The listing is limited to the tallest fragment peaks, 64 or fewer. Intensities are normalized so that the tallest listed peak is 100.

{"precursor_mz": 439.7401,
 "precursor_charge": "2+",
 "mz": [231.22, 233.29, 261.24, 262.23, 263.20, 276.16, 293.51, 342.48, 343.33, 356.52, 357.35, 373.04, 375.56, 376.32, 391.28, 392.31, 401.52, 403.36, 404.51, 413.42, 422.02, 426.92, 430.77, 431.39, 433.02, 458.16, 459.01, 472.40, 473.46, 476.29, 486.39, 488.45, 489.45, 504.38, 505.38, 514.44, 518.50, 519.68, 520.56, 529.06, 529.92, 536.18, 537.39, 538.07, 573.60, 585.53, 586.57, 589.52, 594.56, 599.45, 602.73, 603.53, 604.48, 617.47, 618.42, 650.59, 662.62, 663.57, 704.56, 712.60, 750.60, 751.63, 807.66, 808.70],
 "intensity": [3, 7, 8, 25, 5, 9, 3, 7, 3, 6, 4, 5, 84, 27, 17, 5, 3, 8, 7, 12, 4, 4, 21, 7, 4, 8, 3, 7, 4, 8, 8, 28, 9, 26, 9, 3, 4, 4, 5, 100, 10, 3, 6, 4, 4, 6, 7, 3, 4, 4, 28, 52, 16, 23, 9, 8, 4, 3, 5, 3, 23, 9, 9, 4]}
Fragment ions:
y2	262.23
b3	276.16
y3	375.56
b4	391.28
b4 isotope	392.31
parent-H2O²⁺	430.77
b5-H2O	486.39
y4	488.45
y4 isotope	489.45
b5	504.38
b5 isotope	505.38
y5-H2O	585.53
b6-H2O	599.45
y5	603.53
y5 isotope	604.48
b6	617.47
b6 isotope	618.42
b7	704.56
y6	750.60
y6 isotope	751.63
y7	807.66
y7 isotope	808.70
Ranked matches:
1. AGFDLLSR (99%)
Modified residues: none
Calculated mass: 877.4658 Da
Measured neutral mass: 877.466 Da
Order taken from the database: none

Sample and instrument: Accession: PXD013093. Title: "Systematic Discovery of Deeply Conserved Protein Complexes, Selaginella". Source species: Selaginella moellendorffii. Conditions of this sample: run type: fraction series; material: green tissue; extract: native protein extract, size exclusion chromatography; fraction: SEC fraction 23. Proteins were digested with trypsin. The instrument in this experiment was Orbitrap Fusion Lumos. Fragment m/z values are accurate only to about 0.5.